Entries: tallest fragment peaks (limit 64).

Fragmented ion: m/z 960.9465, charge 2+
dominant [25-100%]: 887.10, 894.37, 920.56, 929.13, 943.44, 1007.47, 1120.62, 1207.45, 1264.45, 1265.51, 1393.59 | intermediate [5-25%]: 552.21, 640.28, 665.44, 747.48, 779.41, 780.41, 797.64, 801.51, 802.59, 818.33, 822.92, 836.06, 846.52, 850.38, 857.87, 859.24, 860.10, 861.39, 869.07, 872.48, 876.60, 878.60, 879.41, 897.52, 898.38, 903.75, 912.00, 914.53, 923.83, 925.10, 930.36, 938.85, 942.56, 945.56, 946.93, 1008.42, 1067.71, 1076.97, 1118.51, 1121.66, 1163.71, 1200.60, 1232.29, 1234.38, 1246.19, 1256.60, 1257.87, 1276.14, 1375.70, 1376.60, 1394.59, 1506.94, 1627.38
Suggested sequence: ADNNLEGSLLNDIEEM[Oxidation]K
Confidence: 99%
Modifications: oxidation on M16
Chemical formula: C78H129N21O33S
Calculated mass: 1919.8782 Da
Precursor error: +0.1 ppm
Bonds covered: 10 of 16
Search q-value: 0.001
Neutral mass: 1919.878 Da
Identified fragments:
552.21 → y4
665.44 → y5
780.41 → y6
894.37 → y7
1007.47 → y8
1120.62 → y9
1207.45 → y10
1264.45 → y11
1393.59 → y12
1506.94 → y13
801.51 → b8
914.53 → b9
1256.60 → b12
640.28 → b6-NH3
1008.42 → y8 13C
1121.66 → y9 13C
1265.51 → y11 13C
1394.59 → y12 13C

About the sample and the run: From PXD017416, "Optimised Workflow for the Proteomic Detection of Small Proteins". Sample conditions: organism: Bacillus subtilis; strain: 168 trp+; material: cells; extract: Arg-C digest; method: LTQ Orbitrap Elite, CID. Fragmentation was carried out by CID. Fragment masses are of low resolution, good to about 0.5 m/z.